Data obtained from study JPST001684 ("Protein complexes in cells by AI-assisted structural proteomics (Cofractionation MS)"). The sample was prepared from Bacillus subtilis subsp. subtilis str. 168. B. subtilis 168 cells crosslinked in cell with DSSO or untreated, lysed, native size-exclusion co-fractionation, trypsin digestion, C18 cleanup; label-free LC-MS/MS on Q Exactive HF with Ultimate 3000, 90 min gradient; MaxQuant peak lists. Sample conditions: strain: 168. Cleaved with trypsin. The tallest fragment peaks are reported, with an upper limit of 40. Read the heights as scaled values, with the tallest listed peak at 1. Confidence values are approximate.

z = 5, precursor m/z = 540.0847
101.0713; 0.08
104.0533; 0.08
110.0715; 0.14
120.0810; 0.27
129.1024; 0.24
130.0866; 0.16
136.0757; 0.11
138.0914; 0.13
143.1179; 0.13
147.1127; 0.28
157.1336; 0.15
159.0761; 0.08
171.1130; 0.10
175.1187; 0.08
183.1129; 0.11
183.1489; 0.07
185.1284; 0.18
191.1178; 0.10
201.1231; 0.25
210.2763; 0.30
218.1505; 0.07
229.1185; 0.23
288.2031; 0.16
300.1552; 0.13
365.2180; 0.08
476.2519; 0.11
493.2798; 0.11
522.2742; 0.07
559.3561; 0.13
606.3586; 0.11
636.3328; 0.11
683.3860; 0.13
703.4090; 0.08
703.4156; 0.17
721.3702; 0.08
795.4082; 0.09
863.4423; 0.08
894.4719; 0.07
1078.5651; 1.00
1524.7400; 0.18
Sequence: LDAVVLSHYHHDHIADIGPLQFAK
Probability correct: 0.90
Monoisotopic mass: 2695.3871 Da
Precursor mass error: +0.0 ppm
Protein: Probable metallo-hydrolase YhfI (yhfI, O07607)
Order not shown by the fragments: L1-D2, V4-H13, I14-G18
Annotation: 147.1127: y1, 218.1505: y2, 365.2180: y3, 183.1129: y3(2+), 493.2798: y4, 606.3586: y5, 703.4156: y6, 229.1185: b2, 300.1552: b3, 1524.7400: b13, 129.1024: y1-H2O, 130.0866: y1-NH3, 476.2519: y4-NH3, 201.1231: a2, 143.1179: internal AV-CO, 157.1336: internal IA-CO, 171.1130: internal AV, 185.1284: internal IA, 101.0713: imm Q, 110.0715: imm H, 120.0810: imm F, 136.0757: imm Y